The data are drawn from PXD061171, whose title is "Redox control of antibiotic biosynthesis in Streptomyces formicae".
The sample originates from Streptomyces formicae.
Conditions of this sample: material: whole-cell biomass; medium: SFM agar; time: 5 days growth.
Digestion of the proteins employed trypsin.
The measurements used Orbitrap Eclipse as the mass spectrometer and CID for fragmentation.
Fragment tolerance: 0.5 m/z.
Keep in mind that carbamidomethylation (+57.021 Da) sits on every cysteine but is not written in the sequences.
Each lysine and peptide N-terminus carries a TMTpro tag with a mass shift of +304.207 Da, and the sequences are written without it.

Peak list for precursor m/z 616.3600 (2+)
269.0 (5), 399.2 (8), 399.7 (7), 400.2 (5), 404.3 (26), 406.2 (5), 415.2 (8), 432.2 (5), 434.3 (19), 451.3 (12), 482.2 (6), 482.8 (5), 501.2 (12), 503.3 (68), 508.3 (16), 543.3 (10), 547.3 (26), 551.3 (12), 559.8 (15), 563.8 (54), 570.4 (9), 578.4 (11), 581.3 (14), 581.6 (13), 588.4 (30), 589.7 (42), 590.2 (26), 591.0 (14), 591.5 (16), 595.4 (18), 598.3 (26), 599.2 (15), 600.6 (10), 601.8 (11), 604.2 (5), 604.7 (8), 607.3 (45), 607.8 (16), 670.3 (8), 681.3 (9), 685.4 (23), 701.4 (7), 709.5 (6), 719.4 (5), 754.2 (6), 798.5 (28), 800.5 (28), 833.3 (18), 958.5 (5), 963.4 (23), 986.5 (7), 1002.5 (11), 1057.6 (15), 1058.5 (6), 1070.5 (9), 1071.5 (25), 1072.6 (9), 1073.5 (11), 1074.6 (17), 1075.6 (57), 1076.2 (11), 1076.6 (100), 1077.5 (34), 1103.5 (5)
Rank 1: ELPGVWAR
Match confidence: confident, 99%
Molecular formula: C51[13C]7H91N13[15N]2O14 | Error: +0.7 ppm | Share of listed intensity explained: 23% | Taxon: Streptomyces formicae | Precursor neutral mass: 1230.705 Da | Residues whose order the peaks leave open: none
Peak annotations: 399.7: y7++; 406.2: a1; 415.2: y3-NH3; 432.2: y3; 434.3: b1; 547.3: b2; 588.4: y5; 607.3: parent-H2O++; 685.4: y6; 701.4: b4; 798.5: y7; 800.5: b5; 986.5: b6; 1057.6: b7; 1058.5: b7 iso1